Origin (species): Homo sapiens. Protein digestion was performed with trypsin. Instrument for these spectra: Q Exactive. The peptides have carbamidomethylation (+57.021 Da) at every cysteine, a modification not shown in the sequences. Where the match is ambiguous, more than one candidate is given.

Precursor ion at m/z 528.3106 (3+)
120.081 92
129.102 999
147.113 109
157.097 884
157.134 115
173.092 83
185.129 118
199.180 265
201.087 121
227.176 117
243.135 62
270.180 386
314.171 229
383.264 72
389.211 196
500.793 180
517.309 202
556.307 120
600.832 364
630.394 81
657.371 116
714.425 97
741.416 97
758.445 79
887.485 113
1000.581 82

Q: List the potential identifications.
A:
#1 (+43.01)-ILLAELEQLKGQGK (0.85)
#2 none of these (0.15)

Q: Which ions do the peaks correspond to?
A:
147.113: y1
389.211: y4
517.309: y5
630.394: y6
758.445: y7
887.485: y8
1000.581: y9
500.793: y9²⁺
600.832: y11²⁺
657.371: y12²⁺
157.097: b1
270.180: b2
383.264: b3
741.416: y7-NH3
556.307: y10-H2O²⁺
129.102: a1
157.134: int. LA-CO
173.092: int. AE-CO
185.129: int. LA
199.180: int. LL-CO
201.087: int. AE
227.176: int. LL
243.135: int. EL
314.171: int. LAE

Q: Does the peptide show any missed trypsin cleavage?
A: 1, located after K10.

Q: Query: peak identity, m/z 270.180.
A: The ion at m/z 270.180 is b2, corresponding to the first 2 residues (IL), charge 1+.

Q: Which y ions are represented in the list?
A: y1, y4, y5, y6, y7, y8, y9, y11 and y12.